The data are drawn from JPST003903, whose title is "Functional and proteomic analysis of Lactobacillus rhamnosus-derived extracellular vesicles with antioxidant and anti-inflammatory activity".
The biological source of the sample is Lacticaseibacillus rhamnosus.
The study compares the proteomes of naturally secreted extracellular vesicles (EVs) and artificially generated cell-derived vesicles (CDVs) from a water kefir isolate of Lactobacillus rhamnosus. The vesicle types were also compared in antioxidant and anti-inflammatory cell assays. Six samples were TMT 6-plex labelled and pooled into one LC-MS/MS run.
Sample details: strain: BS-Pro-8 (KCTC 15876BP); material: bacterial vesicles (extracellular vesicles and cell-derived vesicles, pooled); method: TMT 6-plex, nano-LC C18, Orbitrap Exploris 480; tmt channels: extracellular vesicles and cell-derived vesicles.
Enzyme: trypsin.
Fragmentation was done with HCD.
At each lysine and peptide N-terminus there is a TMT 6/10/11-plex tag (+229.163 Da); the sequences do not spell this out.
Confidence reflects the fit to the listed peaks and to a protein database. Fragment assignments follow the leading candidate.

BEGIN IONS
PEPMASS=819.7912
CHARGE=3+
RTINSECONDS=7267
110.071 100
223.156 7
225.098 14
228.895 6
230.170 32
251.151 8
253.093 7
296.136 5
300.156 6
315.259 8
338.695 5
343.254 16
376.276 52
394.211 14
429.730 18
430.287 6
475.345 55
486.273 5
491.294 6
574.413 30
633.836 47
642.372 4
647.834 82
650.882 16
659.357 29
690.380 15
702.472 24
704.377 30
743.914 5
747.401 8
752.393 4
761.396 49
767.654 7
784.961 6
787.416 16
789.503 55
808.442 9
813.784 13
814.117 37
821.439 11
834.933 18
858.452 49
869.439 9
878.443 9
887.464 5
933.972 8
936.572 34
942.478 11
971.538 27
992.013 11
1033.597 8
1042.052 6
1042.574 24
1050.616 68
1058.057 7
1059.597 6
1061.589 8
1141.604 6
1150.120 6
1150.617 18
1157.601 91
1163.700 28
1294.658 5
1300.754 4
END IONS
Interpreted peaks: H immonium = 110.071; b10 = 1157.601; b11++ = 647.834; y7 = 1050.616; y5 = 789.503; y2 = 475.345; y1 = 376.276; b13++ = 761.396; b7 = 858.452; precursor-NH3+++ = 814.117; y6 = 936.572; tag ion = 230.170; y3 = 574.413; b12++ = 704.377; b5 = 659.357; y8 = 1163.700; b8 = 971.538; b9 = 1042.574; y4 = 702.472; b14++ = 834.933; b1 = 343.254; y9++ = 650.882; b6 = 787.416; int(DH-CO) = 225.098; precursor-H2O+++ = 813.784; b17++ = 992.013; b16++ = 942.478; b15++ = 878.443; b15-H2O++ = 869.439; y7-NH3 = 1033.597; int(HL) = 251.151; b16-NH3++ = 933.972; a1 = 315.259; int(DH) = 253.093; y18++ = 1058.057; int(HL-CO) = 223.156; b2 = 430.287; int(LAD) = 300.156; b11 = 1294.658; y11++ = 743.914; b13-H2O++ = 752.393; y9-NH3++ = 642.372; y9 = 1300.754
Potential peptides:
  LSGGDQALADHLNFSQVVK	99%
Calculated monoisotopic mass: 2456.3429 Da | Mass error: +3.6 ppm | Share of listed intensity explained: 84% | Cleavages seen: 16 of 18 | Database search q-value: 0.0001 | Residues whose order the peaks leave open: G3-D5